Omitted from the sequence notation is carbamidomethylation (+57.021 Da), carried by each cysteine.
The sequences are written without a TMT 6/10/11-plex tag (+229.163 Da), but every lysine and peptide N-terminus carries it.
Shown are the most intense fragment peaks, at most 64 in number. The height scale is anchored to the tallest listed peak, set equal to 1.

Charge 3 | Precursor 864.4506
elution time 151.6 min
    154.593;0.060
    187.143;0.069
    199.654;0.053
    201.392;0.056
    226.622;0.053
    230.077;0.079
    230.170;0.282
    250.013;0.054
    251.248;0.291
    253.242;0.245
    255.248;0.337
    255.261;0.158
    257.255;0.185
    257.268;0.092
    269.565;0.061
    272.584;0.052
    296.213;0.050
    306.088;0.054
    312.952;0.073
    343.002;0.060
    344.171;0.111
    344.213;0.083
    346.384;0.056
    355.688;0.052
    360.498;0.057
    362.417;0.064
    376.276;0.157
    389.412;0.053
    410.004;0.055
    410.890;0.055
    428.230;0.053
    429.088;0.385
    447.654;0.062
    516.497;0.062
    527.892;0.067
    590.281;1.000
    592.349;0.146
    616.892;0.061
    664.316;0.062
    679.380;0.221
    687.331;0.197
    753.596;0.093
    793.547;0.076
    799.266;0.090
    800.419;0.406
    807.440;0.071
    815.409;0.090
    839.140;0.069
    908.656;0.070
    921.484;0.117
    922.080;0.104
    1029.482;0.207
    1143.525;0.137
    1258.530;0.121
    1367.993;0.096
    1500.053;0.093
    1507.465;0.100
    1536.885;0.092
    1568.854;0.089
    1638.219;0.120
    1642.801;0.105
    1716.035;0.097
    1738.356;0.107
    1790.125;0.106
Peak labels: 376.276 y1 +K, 592.349 y3 +TD, 679.380 y4 +S, 807.440 y5 +Q, 921.484 y6 +N, 344.213 b1 +N, 590.281 b3 +MD, 687.331 b4 +P, 800.419 b5 +L, 1029.482 b7 +ND, 1143.525 b8 +N, 230.170 whole tag
Sequence: NMDPLNDNVTTLLNQSTDK (0.99)
Modifications: only the fixed ones | Calculated monoisotopic mass: 2590.3314 Da | Explained intensity: 37% | Bond coverage: 11 of 18 | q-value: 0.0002 | Source protein: Myosin-9 (A0A3Q2DV74) | Location: 589-607 | Order taken from the database: M2-D3, N6-D7, V9-L13, T17-D18

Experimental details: Derived from Cyprinodon variegatus. Conditions of this sample: run type: fraction series; material: liver; sex: male; TMT mix: 5 ethinyl estradiol 100 ng/L pools and 5 solvent control (DMSO) pools; time: 7 days exposure. Cleavage enzyme: trypsin. Measurements were performed with LTQ Orbitrap Elite as the instrument.